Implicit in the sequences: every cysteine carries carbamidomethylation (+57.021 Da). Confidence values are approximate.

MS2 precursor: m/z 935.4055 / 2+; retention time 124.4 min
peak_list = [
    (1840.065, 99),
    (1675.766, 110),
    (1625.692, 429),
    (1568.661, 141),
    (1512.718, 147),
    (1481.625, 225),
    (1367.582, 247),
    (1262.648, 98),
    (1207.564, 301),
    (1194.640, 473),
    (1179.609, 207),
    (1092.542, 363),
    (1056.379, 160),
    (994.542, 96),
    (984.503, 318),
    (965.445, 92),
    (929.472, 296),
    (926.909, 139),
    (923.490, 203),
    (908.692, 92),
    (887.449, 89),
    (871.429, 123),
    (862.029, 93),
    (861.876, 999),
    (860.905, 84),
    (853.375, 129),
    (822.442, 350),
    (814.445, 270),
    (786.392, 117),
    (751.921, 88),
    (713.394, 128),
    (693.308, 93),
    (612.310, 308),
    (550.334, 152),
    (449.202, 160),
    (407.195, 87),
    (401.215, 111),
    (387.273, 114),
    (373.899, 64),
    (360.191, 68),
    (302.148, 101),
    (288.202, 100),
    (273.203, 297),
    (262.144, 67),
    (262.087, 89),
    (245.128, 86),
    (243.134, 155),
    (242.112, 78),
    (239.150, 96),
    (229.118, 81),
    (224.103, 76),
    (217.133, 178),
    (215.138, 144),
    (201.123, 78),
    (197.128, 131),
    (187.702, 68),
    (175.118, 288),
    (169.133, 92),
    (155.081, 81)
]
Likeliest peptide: FPGSNCDYDTYYVIR
How sure: firm, 99%
Mods: only the fixed ones; Chemical formula: C84H116N20O27S; Error: -4.0 ppm; Share of listed intensity explained: 50%; Bonds covered: 14 of 14; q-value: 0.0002; From protein: Phosphoribosylformylglycinamidine synthase subunit PurQ (purQ, O67190); Taxon: Aquifex aeolicus; Measured neutral mass: 1868.796 Da
Peaks accounted for:
| m/z | ion |
|---|---|
| 175.118 | y1 |
| 288.202 | y2 |
| 387.273 | y3 |
| 550.334 | y4 |
| 713.394 | y5 |
| 814.445 | y6 |
| 929.472 | y7 |
| 1092.542 | y8 |
| 1207.564 | y9 |
| 1367.582 | y10 |
| 1481.625 | y11 |
| 1568.661 | y12 |
| 1625.692 | y13 |
| 861.876 | y14²⁺ |
| 245.128 | b2 |
| 302.148 | b3 |
| 1056.379 | b9 |
| 853.375 | y14-NH3²⁺ |
| 217.133 | a2 |
| 926.909 | prec-NH3²⁺ |
| 155.081 | internal-PG |
| 224.103 | internal-PGS-H2O |
| 242.112 | internal-PGS |

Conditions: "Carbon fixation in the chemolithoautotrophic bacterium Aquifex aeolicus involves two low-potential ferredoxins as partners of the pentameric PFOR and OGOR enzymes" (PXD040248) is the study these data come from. The sample material stems from Aquifex aeolicus. Sample details: strain: VF5; material: cells; medium: SME mineral medium with thiosulfate under H2/CO2; time: late exponential phase; extract: total protein extract (5% SDS), S-Trap digestion. The protein sample was treated with trypsin for digestion. Instrument: Q Exactive, HCD.